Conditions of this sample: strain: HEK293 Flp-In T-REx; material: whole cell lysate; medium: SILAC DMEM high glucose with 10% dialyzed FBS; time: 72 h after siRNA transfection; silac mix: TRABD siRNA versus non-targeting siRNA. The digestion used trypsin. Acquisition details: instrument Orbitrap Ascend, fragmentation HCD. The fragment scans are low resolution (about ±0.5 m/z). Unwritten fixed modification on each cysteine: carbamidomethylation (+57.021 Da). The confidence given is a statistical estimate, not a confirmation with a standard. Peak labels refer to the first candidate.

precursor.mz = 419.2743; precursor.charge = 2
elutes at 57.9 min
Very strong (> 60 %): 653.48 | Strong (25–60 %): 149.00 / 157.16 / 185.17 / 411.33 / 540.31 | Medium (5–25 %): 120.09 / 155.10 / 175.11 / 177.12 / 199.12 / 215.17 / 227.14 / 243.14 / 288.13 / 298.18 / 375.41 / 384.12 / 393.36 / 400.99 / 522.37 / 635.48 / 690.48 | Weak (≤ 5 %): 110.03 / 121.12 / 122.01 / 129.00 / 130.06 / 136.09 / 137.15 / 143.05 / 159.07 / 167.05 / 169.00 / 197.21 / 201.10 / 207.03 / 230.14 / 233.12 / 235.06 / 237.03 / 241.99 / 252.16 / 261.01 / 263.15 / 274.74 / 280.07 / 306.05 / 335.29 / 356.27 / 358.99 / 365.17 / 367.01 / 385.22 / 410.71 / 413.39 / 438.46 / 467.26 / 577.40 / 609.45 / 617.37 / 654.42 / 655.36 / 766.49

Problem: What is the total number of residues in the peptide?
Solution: 7 residues.

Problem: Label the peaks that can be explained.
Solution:
* 411.33 = y_3+ +LLR[+10.0083]
* 540.31 = y_4+ +E
* 653.48 = y_5+ +L
* 766.49 = y_6+ +L
* 393.36 = y_3-H2O+
* 157.16 = a_2+
* 185.17 = y_1+ or b_2+
* 654.42 = y_5+ 13C

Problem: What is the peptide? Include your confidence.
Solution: ALLELLR[+10.0083] (confident, 99%)

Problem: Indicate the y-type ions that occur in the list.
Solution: y3, y4, y5 and y6.

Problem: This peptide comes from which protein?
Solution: Dual E2 ubiquitin-conjugating enzyme/E3 ubiquitin-protein ligase BIRC6 (BIRC6, Q9NR09), residues 4394 to 4400; it is shared, with other genes numbering 1.

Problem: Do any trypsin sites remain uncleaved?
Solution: No site was missed.

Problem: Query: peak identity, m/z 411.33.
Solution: Assignment for m/z 411.33: y_3+, i.e. the last 3 residues (LLR), charge 1+.